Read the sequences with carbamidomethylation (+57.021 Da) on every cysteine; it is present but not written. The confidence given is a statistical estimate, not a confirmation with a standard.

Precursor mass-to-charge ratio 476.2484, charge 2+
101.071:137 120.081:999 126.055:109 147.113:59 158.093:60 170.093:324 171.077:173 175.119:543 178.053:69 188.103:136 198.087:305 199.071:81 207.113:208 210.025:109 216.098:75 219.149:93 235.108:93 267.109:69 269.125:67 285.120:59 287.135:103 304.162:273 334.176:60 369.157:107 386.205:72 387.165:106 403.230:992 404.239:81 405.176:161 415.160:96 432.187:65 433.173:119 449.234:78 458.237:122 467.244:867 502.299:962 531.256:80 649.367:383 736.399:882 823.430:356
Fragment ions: y1 (175.119), y2 (304.162), y3 (403.230), y4 (502.299), y5 (649.367), y6 (736.399), y7 (823.430), b2 (216.098), y1-NH3 (158.093), y2-NH3 (287.135), y3-NH3 (386.205), b2-H2O (198.087), b2-NH3 (199.071), b3-H2O (285.120), b4-H2O (432.187), b4-NH3 (433.173), b5-H2O (531.256), a1 (101.071), a2 (188.103), precursor-H2O 2+ (467.244), int(SF-CO) (207.113), int(SF) (235.108), int(SFV) (334.176), Imm-F (120.081)
Ranking: {"QSSFVVER": 0.99}
Mods: none
Elemental formula: C41H66N12O14
Mass error: +0.1 ppm
Intensity explained: 81%
Protein match: Signal transducer and activator of transcription 1-alpha/beta (STAT1, P42224)
Protein positions: 314-321
Protein's organism: Homo sapiens
Neutral mass: 950.482 Da
Termini: one end was not made by the enzyme

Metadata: The digest was prepared with trypsin. The measurements used Q Exactive as the mass spectrometer and HCD for fragmentation.